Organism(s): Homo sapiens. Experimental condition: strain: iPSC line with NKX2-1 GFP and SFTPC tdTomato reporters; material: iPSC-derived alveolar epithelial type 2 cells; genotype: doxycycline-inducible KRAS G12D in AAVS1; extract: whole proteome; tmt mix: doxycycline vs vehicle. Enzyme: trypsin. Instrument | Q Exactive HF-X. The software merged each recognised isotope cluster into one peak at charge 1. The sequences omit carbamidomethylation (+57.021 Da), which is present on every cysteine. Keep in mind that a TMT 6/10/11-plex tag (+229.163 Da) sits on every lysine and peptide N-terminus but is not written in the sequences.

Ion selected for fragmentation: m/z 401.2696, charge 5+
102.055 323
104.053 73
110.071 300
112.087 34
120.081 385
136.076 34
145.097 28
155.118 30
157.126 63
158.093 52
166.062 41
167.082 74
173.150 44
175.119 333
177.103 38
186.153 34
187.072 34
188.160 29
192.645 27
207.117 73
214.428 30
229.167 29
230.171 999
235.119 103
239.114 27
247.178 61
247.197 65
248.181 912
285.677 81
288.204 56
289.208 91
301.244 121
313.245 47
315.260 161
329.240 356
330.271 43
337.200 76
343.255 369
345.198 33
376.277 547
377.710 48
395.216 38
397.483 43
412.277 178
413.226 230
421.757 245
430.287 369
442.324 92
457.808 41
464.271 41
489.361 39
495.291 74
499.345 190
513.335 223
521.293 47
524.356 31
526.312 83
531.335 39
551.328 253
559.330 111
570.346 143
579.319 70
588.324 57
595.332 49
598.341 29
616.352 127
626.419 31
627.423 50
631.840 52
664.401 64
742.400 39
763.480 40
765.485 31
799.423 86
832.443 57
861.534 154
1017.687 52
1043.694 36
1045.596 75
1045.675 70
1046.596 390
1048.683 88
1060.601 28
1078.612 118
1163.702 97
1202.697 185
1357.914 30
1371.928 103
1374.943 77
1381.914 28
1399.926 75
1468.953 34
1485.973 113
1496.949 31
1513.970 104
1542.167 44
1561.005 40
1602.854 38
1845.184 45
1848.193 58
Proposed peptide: VLGEKGKNIK - almost certain
Mods: only the fixed ones
Theoretical neutral mass: 2001.3122 Da
Matched intensity: 28%
Backbone bonds with an ion: 8 of 9
Protein: Pyruvate kinase PKM (PKM, P14618)
Protein's organism: Homo sapiens
Precursor neutral mass: 2001.312 Da
Stretches of unproven order: G6-K7
Ion assignments: 102.055 = immonium E, 230.171 = intact tag, 301.244 = a1, 329.240 = b1, 376.277 = y1, 442.324 = b2, 489.361 = y2, 499.345 = b3, 1017.687 = y5, 1357.914 = y6-NH3, 1371.928 = a7, 1374.943 = y6, 1381.914 = b7-H2O, 1399.926 = b7, 1485.973 = y7-H2O, 1496.949 = b8-NH3, 1513.970 = b8, 1561.005 = y8